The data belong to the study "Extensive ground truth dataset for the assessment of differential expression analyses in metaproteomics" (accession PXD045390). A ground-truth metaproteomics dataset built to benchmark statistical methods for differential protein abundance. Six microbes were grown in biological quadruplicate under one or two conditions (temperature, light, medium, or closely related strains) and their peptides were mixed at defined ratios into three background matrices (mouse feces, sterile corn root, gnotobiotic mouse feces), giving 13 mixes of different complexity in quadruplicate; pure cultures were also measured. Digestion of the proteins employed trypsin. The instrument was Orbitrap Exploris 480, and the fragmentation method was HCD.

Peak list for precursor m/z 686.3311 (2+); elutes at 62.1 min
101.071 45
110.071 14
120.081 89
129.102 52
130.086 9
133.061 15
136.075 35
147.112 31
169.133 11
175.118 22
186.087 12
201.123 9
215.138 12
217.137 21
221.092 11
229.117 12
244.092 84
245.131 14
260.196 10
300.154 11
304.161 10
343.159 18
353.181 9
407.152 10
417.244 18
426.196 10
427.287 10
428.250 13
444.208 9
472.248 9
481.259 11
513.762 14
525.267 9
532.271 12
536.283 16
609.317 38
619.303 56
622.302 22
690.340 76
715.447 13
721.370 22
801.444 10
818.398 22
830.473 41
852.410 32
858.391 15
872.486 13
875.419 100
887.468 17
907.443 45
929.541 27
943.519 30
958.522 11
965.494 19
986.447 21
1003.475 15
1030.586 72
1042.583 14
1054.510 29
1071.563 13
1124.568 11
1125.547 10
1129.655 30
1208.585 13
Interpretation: YGGELMVTSGTEK
Assignment confidence: 0.90
Molecular formula: C58H94N14O22S | Calculated monoisotopic mass: 1370.6388 Da | Precursor error: +6.5 ppm | Intensity explained: 17% | Bond coverage: 7 of 12 | Precursor neutral mass: 1370.648 Da
Annotation: 147.112 is y1; 622.302 is y6; 721.370 is y7; 852.410 is y8; 965.494 is y9; 1208.585 is y12; 221.092 is b2; 407.152 is b4; 129.102 is y1-H2O; 130.086 is y1-NH3; 136.075 is imm(Y)
Likely also present: IMVHQPSGGFQGQASDIER/3 at m/z 686.33, with 175.118 is y1; 245.131 is b2; 304.161 is y2; 417.244 is y3; 481.259 is b4; 532.271 is y4; 609.317 is b5; 619.303 is y5; 690.340 is y6; 818.398 is y7; 875.419 is y8; 907.443 is b9; 1003.475 is y9; 1054.510 is b10